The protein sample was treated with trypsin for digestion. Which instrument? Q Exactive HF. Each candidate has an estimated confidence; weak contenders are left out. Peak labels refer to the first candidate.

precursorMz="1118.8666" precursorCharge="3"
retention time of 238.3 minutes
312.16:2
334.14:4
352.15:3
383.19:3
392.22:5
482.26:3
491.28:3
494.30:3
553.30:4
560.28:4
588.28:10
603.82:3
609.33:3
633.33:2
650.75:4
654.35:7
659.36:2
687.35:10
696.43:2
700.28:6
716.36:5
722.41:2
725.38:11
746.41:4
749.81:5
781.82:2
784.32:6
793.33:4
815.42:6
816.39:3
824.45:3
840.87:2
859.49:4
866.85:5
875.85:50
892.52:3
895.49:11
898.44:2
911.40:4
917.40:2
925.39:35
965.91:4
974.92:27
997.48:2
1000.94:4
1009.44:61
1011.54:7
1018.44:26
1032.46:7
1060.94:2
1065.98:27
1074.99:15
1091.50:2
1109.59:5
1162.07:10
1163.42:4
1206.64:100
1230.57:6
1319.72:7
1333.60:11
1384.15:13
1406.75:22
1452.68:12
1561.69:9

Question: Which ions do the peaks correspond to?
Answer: 392.22: y4 | 491.28: y5 +V | 654.35: y6 +Y | 725.38: y7 +A | 824.45: y8 +V | 895.49: y9 +A | 1109.59: y11 +VD | 1206.64: y12 +P | 603.82: y12++ | 1319.72: y13 +L | 1406.75: y14 +S | 1162.07: y22++ | 1384.15: y26++ | 1452.68: y27++ +H | 352.15: b3 +TSY | 588.28: b5 +VH | 687.35: b6 +V | 816.39: b7 +E | 1032.46: b9 +TD | 875.85: b15++ | 925.39: b16++ +V | 974.92: b17++ +V | 1018.44: b18++ +S | 1074.99: b19++ +L | 1230.57: b22++ +PVD | 334.14: b3-H2O | 866.85: b15-H2O++ | 965.91: b17-H2O++ | 1009.44: b18-H2O++ | 1065.98: b19-H2O++ | 560.28: a5 | 659.36: a6 | 312.16: int PVD | 383.19: int PVDA | 482.26: int PVDAV | 553.30: int PVDAVA

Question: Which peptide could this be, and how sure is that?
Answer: TSYVHVETDGRDDC[Carbamidomethyl]DVVSLPVDAVAYVTGSK
Est. probability: 99%
Runners-up: none